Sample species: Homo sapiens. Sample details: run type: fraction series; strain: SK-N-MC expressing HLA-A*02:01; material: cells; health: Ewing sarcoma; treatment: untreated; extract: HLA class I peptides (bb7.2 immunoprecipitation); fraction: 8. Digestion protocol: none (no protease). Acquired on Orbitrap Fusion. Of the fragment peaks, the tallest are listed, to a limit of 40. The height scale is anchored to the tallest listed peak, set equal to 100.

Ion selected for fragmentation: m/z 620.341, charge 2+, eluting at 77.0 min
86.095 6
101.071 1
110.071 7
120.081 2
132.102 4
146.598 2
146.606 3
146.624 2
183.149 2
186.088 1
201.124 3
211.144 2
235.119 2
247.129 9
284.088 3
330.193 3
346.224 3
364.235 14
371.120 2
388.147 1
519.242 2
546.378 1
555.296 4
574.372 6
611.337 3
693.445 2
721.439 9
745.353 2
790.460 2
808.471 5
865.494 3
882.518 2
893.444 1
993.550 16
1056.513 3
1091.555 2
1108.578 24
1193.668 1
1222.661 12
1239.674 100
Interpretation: LLHPIFSGQDL
Posterior probability: 0.99
Chemical formula: C58H90N14O16
Share of listed intensity explained: 84%
Bond coverage: 7 of 10
Organism: Homo sapiens
Observed mass: 1238.667 Da
Stretches of unproven order: L1-H3, P4-I5
Peaks accounted for: L/I immonium (86.095) | Q immonium (101.071) | H immonium (110.071) | F immonium (120.081) | y1 (132.102) | internal PI-28 (183.149) | internal GQ (186.088) | internal PI (211.144) | internal HP (235.119) | y2 (247.129) | b3-18 (346.224) | b3 (364.235) | internal SGQD (388.147) | y5 (519.242) | a5 (546.378) | b5 (574.372) | precursor-18^2 (611.337) | a6 (693.445) | b6 (721.439) | b7-18 (790.460) | b7 (808.471) | b8 (865.494) | b9 (993.550) | b10-17 (1091.555) | b10 (1108.578) | precursor (1239.674)